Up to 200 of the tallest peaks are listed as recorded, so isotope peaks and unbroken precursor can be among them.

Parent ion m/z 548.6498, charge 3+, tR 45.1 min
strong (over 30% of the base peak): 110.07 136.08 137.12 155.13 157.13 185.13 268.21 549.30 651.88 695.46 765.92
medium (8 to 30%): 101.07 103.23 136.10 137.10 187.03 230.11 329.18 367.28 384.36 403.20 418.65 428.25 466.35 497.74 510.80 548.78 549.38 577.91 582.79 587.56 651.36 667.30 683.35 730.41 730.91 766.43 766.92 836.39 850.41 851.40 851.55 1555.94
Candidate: IATGHGQQGVTQVVLK(+8.01), very high
Chemical formula: C65[13C]6H122N20[15N]2O22
Theoretical neutral mass: 1642.9246 Da
Mass error: +1.8 ppm
Explained intensity: 57%
Cleavages seen: 10 of 15
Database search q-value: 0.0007
Source protein: Host cell factor 1 (HCFC1, P51610)
Location: 821-836
Measured neutral mass: 1642.928 Da
Fragment assignments: 157.13 a(2), 695.46 y(6), 268.21 y(2), 185.13 b(2), 765.92 y(15)++, 155.13 y(1), 110.07 imm(H), 137.12 y(1)-H2O, 851.55 y(8), 367.28 y(3), 329.18 VTQ internal, 730.41 y(14)++, 730.91 y(14)++ 13C, 428.25 VTQV internal, 766.43 y(15)++ 13C, 230.11 TQ internal, 466.35 y(4), 850.41 b(9), 651.36 y(12)++, 101.07 imm(Q)

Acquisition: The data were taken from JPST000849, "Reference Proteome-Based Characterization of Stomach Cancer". The sample comes from Homo sapiens. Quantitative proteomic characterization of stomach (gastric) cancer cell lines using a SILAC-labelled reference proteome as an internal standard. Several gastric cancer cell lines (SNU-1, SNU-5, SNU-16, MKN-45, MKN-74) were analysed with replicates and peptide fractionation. The sample: strain: MKN-45; material: cells; health: stomach cancer; fraction: fraction 7. Digested with trypsin. Instrument: Q Exactive, HCD.